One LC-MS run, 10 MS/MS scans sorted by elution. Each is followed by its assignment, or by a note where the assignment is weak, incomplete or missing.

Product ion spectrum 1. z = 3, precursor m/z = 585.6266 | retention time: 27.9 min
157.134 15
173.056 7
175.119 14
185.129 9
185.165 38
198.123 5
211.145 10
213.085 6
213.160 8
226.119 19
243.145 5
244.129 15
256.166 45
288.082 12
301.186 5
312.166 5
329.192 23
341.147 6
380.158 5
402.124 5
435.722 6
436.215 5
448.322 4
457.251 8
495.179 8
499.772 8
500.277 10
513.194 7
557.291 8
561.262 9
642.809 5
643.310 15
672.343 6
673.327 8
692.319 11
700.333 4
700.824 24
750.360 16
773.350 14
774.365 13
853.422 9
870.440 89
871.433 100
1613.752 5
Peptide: AALVDGDN[Deamidated]KPTSQQPGR - favoured, 70%; else AALVDGDNKPTSQ[Deamidated]QPGR - outside chance, 25%
These differ only in where the modification sits.
Protein match: Pseudouridine synthase (Rmet_2034, Q1LLR3)
Precursor neutral mass: 1753.858 Da
Interpreted peaks, taking the likeliest candidate: int(AL-CO) = 157.134, int(DG) = 173.056, y_1 = 175.119, int(AL) = 185.129, int(LV-CO) = 185.165, int(QP-CO) = 198.123, int(LV) = 213.160, int(QP) = 226.119, int(N[Deamidated]K) = 244.129, b_3 = 256.166, int(DGD) = 288.082, y_3-NH3 = 312.166, y_3 = 329.192, y_8++ = 435.722, y_4 = 457.251, y_9++ = 499.772, y_9++ M+1 = 500.277, y_10++ = 557.291, y_12++ = 643.310, y_6 = 672.343, y_13++ = 700.824, y_14++ = 750.360, y_8-NH3 = 853.422, y_8 = 870.440

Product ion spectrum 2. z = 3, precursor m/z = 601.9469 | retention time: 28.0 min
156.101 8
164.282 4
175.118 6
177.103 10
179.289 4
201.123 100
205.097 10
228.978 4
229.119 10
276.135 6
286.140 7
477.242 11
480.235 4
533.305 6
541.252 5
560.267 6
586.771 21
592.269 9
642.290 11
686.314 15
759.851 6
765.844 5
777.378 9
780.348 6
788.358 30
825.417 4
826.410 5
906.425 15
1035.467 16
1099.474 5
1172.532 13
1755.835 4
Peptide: DIGFAQHEEK[Carbamidomethyl]DSNTR - favoured, 75%; else something unlisted - outside chance, 25%
Precursor neutral mass: 1802.819 Da
Interpreted peaks: y_1 = 175.118, int(GF-CO) = 177.103, a_2 = 201.123, int(GF) = 205.097, b_2 = 229.119, int(GFA) = 276.135, b_3 = 286.140, y_4 = 477.242, y_9++ = 586.771, y_5 = 592.269, y_10-NH3++ = 642.290, y_11++ = 686.314, y_12++ = 759.851, y_6 = 777.378, y_13++ = 788.358, y_7 = 906.425, y_8 = 1035.467, y_9 = 1172.532

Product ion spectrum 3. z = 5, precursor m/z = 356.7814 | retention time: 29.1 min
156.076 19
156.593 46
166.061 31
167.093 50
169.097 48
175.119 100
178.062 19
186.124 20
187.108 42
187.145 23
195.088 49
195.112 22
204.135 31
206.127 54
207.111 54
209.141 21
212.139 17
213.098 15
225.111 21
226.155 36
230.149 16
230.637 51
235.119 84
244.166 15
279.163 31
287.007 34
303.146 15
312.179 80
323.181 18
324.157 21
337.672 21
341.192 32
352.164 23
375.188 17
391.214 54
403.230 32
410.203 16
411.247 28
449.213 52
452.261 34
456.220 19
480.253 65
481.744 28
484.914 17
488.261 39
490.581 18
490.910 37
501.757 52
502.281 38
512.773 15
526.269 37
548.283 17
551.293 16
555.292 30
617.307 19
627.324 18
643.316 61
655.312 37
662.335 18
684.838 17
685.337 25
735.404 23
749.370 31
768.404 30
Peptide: AAPATDKYH[Carbamidomethyl]IEDVHR - uncertain, 50%; else AAPATDK[Carbamidomethyl]YHIEDVHR - outside chance, 20%; else something unlisted - outside chance, 30%
These differ only in where the modification sits.
Precursor neutral mass: 1778.871 Da
Interpreted peaks, taking the likeliest candidate: y_2++ = 156.593, y_1 = 175.119, y_3++ = 206.127, a_3 = 212.139, y_2 = 312.179, int(DVH) = 352.164, y_3 = 411.247, y_7++ = 481.744, y_11+++ = 490.581, y_4 = 526.269, y_9++ = 627.324, y_5 = 655.312, y_10++ = 684.838, y_10++ M+1 = 685.337, y_6 = 768.404

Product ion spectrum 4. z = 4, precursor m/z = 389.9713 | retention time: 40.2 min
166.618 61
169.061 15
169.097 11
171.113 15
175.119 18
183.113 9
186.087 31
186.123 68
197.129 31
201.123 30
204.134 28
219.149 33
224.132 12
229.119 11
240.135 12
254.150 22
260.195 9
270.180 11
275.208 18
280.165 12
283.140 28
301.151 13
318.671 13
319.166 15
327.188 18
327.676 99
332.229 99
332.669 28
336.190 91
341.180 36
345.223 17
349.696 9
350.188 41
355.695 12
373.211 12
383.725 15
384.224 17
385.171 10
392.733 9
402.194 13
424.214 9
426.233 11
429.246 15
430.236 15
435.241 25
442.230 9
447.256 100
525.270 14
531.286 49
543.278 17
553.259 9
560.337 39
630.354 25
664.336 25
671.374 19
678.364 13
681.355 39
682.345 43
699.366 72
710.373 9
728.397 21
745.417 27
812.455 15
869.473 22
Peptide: KESGIT[Dehydrated]TLGQLDGKK - uncertain, 45%; else KESGITT[Dehydrated]LGQLDGKK - outside chance, 35%; else something unlisted - outside chance, 20%
These differ only in where the modification sits.
Precursor neutral mass: 1555.856 Da
Interpreted peaks, taking the likeliest candidate: y_3++ = 166.618, int(GI) = 171.113, int(GQ) = 186.087, int(GK) = 186.123, int(IT[Dehydrated]) = 197.129, int(LD-CO) = 201.123, y_4++ = 224.132, int(LD) = 229.119, b_2-H2O = 240.135, int(GIT[Dehydrated]) = 254.150, y_2 = 275.208, int(DGK) = 301.151, y_3 = 332.229, y_6-NH3++ = 336.190, b_7-H2O++ = 341.180, b_7++ = 350.188, y_7++ = 373.211, b_4-NH3 = 385.171, b_4 = 402.194, b_9-H2O++ = 426.233, y_4-H2O = 429.246, y_4-NH3 = 430.236, b_9++ = 435.241, y_4 = 447.256, y_5 = 560.337, y_6-NH3 = 671.374, b_7-H2O = 681.355, b_7-NH3 = 682.345, b_7 = 699.366, y_7-NH3 = 728.397, y_7 = 745.417, b_8 = 812.455, b_9 = 869.473

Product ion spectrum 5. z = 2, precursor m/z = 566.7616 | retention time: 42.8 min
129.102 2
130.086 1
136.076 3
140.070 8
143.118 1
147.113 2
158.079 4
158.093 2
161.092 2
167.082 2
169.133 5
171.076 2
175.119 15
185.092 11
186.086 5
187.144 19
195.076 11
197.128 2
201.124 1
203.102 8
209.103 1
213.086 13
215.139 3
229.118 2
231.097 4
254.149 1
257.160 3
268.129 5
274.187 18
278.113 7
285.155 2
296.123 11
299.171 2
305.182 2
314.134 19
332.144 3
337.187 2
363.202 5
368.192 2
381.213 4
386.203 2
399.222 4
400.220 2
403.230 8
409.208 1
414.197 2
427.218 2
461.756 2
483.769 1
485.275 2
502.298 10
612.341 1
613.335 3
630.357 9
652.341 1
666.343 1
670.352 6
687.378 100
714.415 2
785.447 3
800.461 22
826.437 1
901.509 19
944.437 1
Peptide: STDYVFDGTK - favoured, 65%; else something unlisted - outside chance, 35%
Precursor neutral mass: 1131.509 Da
Interpreted peaks: y_1-H2O = 129.102, y_1-NH3 = 130.086, Imm-Y = 136.076, y_1 = 147.113, a_2 = 161.092, b_2-H2O = 171.076, y_3 = 305.182, y_6 = 666.343, y_8 = 944.437

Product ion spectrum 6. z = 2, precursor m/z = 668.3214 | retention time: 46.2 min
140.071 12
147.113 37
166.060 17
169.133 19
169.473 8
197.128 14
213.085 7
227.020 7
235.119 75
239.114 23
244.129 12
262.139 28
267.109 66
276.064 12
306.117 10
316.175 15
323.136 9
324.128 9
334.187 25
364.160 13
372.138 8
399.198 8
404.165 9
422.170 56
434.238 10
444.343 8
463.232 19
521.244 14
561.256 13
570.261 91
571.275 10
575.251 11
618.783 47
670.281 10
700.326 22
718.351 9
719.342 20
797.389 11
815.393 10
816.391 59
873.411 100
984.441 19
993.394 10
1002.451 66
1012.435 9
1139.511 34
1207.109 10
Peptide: VPHEGPPTVC[Carbamidomethyl]DK - secure, 99%
Mass error: -0.5 ppm
Bonds covered: 9 of 11
Protein match: DUF2147 domain-containing protein (Rmet_3075, Q1LIS9)
Precursor neutral mass: 1334.628 Da
Order not shown by the fragments: P7-V9
Interpreted peaks: y_1 = 147.113, a_2 = 169.133, b_2 = 197.128, int(PH) = 235.119, int(HE-CO) = 239.114, y_2-H2O = 244.129, y_2 = 262.139, int(HE) = 267.109, int(C[Carbamidomethyl]D) = 276.064, int(HEG-H2O) = 306.117, b_3-H2O = 316.175, int(HEG) = 324.128, b_3 = 334.187, int(PHE) = 364.160, b_8-H2O++ = 399.198, y_3 = 422.170, b_4 = 463.232, y_10-H2O++ = 561.256, y_10++ = 570.261, y_11++ = 618.783, int(PPTVC[Carbamidomethyl]D) = 670.281, y_6 = 719.342, b_8-H2O = 797.389, y_7 = 816.391, y_8 = 873.411, y_9-H2O = 984.441, y_9 = 1002.451, y_10 = 1139.511

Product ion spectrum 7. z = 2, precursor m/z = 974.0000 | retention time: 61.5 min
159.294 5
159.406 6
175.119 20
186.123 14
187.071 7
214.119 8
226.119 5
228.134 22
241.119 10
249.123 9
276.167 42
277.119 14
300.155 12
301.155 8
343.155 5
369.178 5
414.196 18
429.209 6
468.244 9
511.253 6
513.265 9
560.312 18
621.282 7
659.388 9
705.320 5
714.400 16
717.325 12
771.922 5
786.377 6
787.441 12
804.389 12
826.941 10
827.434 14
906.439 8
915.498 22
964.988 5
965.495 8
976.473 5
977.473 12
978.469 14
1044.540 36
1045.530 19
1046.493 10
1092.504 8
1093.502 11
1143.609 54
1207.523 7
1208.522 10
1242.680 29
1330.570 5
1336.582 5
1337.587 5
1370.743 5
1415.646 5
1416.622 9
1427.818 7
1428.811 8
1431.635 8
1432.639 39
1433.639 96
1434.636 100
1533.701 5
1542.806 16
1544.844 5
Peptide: FEQN[Deamidated]GKVVEQQVSAQVR - secure, 99%
Mass error: -0.2 ppm
Bonds covered: 11 of 16
Protein match: Copper chaperone PCu(A)C (Rmet_0137, Q1LS53)
Precursor neutral mass: 1945.985 Da
Order not shown by the fragments: F1-E2, G5-K6, S13-V16
Interpreted peaks: y_1 = 175.119, a_2 = 249.123, b_2 = 277.119, int(QN[Deamidated]GK) = 429.209, y_5 = 560.312, y_6 = 659.388, b_6 = 705.320, y_13++ = 714.400, y_14++ = 771.922, b_7-H2O = 786.377, y_7 = 787.441, b_7 = 804.389, y_15-H2O++ = 826.941, y_15-NH3++ = 827.434, y_8 = 915.498, prec-H2O++ = 964.988, prec-NH3++ = 965.495, y_9 = 1044.540, y_10 = 1143.609, y_11 = 1242.680, y_14 = 1542.806

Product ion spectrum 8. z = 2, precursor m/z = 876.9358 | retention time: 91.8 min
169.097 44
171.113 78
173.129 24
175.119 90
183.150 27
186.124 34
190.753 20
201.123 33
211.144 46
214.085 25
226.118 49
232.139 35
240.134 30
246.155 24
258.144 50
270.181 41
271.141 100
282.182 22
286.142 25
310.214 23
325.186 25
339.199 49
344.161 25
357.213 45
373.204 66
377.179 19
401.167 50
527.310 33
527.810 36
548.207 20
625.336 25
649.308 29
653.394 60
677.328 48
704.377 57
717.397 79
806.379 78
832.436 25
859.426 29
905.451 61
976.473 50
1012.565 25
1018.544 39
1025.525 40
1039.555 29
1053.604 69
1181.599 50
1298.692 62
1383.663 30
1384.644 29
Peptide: AVPTSDYLVESANVMR isolated at M+1 - secure, 99%
Bonds covered: 7 of 15
Protein match: Isoquinoline 1-oxidoreductase subunit beta (iorB, Q1LQU5)
Precursor neutral mass: 1751.857 Da (M+1 peak)
Order not shown by the fragments: A1-V2, P3-T4, S5-D6, E10-M15
Interpreted peaks: b_2 = 171.113, y_1 = 175.119, int(PTS) = 286.142, int(PTSD) = 401.167, y_7 = 806.379, y_8 = 905.451, y_9 = 1018.544, y_10 = 1181.599, y_12 = 1383.663

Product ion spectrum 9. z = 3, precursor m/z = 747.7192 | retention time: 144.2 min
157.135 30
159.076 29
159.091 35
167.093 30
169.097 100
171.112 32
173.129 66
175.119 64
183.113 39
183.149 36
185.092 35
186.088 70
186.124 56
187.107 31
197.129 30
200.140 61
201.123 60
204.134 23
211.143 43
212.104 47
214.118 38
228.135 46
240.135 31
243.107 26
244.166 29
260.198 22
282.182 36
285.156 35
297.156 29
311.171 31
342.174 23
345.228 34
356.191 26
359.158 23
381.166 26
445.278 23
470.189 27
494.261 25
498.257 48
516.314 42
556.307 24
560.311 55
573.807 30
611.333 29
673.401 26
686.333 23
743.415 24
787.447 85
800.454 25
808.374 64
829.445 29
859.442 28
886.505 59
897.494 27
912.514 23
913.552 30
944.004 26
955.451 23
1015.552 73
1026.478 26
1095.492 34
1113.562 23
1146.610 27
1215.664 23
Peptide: H[Carbamidomethyl]WIEQGFASLEVNLSQLGR - uncertain, 50%; else [Carbamidomethyl]-HWIEQGFASLEVNLSQLGR - outside chance, 20%; else something unlisted - outside chance, 30%
These differ only in where the modification sits.
Precursor neutral mass: 2240.136 Da
Interpreted peaks, taking the likeliest candidate: Imm-W = 159.091, a_1 = 167.093, y_1 = 175.119, y_3 = 345.228, b_2 = 381.166, b_3 = 494.261, y_10-NH3++ = 556.307, y_5 = 560.311, y_6 = 673.401, y_7 = 787.447, b_6 = 808.374, y_8 = 886.505, b_7 = 955.451, y_9 = 1015.552, b_8 = 1026.478, b_9-H2O = 1095.492, y_11 = 1215.664

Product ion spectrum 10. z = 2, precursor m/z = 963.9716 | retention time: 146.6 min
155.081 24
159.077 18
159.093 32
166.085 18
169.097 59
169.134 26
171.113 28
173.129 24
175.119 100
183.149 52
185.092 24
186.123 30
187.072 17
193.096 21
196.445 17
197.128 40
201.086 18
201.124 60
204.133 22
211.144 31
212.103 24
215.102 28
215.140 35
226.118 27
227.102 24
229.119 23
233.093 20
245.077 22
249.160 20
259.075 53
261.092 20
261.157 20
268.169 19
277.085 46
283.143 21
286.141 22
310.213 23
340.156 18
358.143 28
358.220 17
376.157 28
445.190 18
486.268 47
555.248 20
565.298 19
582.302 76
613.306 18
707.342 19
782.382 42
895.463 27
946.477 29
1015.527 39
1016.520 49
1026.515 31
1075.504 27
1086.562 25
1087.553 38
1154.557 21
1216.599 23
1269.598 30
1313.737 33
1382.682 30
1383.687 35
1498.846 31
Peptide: VDESLLDQMLAEPYFR isolated at M+1 - secure, 99%
Bonds covered: 9 of 15
Protein match: Anhydro-N-acetylmuramic acid kinase (anmK, Q1LRC5)
Precursor neutral mass: 1925.929 Da (M+1 peak)
Order not shown by the fragments: V1-D2, E3-L5, A11-E12, P13-F15
Interpreted peaks: y_1 = 175.119, b_2 = 215.102, int(DESL) = 445.190, y_4 = 582.302, y_6 = 782.382, y_7 = 895.463, y_8 = 1026.515, y_9 = 1154.557, y_10 = 1269.598, y_11 = 1382.682, y_11 M+1 = 1383.687

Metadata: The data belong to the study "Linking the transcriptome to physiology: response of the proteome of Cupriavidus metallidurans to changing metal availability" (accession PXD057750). Organism(s): Cupriavidus metallidurans CH34. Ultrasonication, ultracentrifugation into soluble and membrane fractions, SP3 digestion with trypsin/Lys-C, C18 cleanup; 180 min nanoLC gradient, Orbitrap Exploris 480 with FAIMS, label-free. Sample conditions: medium: Tris-buffered mineral salt medium with sodium gluconate. Proteolysis was carried out with trypsin. Note that the data were acquired on Orbitrap Exploris 480 with HCD fragmentation.